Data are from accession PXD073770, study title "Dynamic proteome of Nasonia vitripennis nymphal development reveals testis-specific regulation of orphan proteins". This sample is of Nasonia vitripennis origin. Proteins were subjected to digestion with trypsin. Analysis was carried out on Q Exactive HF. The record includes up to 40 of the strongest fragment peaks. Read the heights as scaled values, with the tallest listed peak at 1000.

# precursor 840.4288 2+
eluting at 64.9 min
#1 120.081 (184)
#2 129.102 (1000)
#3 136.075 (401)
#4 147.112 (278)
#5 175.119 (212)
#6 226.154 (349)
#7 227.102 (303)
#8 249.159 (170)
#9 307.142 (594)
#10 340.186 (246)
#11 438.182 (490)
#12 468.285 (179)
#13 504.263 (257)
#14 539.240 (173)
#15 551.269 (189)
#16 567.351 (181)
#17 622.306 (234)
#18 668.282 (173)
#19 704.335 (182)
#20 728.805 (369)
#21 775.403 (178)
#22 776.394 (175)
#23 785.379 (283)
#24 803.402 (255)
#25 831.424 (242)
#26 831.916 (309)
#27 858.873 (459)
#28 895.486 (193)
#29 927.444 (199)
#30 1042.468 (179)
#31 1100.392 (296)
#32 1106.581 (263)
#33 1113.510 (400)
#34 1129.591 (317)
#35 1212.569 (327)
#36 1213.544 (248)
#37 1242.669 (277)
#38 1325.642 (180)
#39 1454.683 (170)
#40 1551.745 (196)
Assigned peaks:
ion	m/z
y1+	147.11
y2+	307.14
y3+	438.18
y4+	551.27
y5+	622.31
y6+	785.38
y8+	927.44
y9+	1042.47
y10+	1113.51
y11+	1212.57
y12+	1325.64
y13+	1454.68
y14+	1551.75
y14++	776.39
b2+	226.15
b4+	468.29
b5+	567.35
b9+	895.49
b11+	1129.59
b12+	1242.67
y1-H2O+	129.10
precursor-H2O++	831.42
precursor-NH3++	831.92
internal PE	227.10
internal PEI	340.19
imm Y	136.08
Likeliest peptide: KPEIVADAAYAIMC(cam)K - near certain
Molecular formula: C74H122N18O22S2 | Theoretical neutral mass: 1678.8422 Da | Precursor error: +0.5 ppm | Intensity explained: 70% | Bond coverage: 13 of 14 | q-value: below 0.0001 | Protein match: Hydroxysteroid dehydrogenase-like protein 2 (100117097, A0A7M7G8R7) | Location: 220-234 | Species: Nasonia vitripennis | Observed mass: 1678.843 Da